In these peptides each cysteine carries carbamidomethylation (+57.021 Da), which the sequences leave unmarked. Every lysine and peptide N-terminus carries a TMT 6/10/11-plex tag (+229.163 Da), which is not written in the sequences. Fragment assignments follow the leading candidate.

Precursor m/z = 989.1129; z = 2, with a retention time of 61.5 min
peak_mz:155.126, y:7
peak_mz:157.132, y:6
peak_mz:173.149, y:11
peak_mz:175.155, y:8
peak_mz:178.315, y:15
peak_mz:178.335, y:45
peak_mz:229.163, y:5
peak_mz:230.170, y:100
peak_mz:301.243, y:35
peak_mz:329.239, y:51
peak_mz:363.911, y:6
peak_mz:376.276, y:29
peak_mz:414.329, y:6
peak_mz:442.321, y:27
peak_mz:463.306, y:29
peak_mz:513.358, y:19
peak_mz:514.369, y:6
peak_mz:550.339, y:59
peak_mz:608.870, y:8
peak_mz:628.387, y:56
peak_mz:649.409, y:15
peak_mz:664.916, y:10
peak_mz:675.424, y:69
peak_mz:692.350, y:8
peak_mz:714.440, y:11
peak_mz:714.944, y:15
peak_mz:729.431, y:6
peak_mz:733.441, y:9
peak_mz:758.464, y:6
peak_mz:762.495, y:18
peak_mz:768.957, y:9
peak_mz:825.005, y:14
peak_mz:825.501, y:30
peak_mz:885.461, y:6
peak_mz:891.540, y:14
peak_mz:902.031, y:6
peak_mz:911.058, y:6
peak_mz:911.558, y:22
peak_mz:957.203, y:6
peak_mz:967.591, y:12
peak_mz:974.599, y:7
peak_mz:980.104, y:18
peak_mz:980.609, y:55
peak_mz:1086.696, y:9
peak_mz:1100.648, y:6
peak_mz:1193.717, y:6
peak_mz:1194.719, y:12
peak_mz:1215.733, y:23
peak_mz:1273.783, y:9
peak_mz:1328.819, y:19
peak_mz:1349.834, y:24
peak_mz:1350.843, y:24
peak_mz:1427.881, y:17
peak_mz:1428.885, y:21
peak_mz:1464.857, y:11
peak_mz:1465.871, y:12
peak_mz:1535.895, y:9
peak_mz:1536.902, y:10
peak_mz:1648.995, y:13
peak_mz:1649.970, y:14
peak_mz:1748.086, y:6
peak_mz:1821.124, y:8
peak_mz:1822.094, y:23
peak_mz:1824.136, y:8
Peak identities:
y(1): 376.276
y(2): 463.306
y(3): 550.339
y(4): 649.409
y(5): 762.495
y(6): 891.540
y(8): 1349.834
y(8)^2+: 675.424
y(9): 1464.857
y(10): 1535.895
y(11): 1648.995
y(11)^2+: 825.005
b(1): 329.239
b(2): 442.321
b(3): 513.358
b(4): 628.387
b(5): 729.431
b(6): 1086.696
b(7): 1215.733
b(8): 1328.819
b(8)^2+: 664.916
b(9): 1427.881
b(9)^2+: 714.440
a(1): 301.243
a(2): 414.329
precursor-H2O^2+: 980.104
precursor-NH3^2+: 980.609
whole tag: 230.170
b(9)^2+ M+1: 714.944
y(8) M+1: 1350.843
b(9) M+1: 1428.885
y(9) M+1: 1465.871
y(10) M+1: 1536.902
Peptide candidates:
1. VLADTKELVSSK (0.99)
Modifications: only the fixed ones; Elemental formula: C80[13C]12H160N17[15N]3O26; Mass error: -0.7 ppm; Share of listed intensity explained: 72%; From protein: Perilipin-3 (PLIN3, O60664); Residues: 117-128; Protein's organism: Homo sapiens

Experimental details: Source organism: Homo sapiens. Conditions of this sample: material: cultured cells. Cleavage enzyme: trypsin. MS/MS on Orbitrap Fusion Lumos, fragmentation by HCD.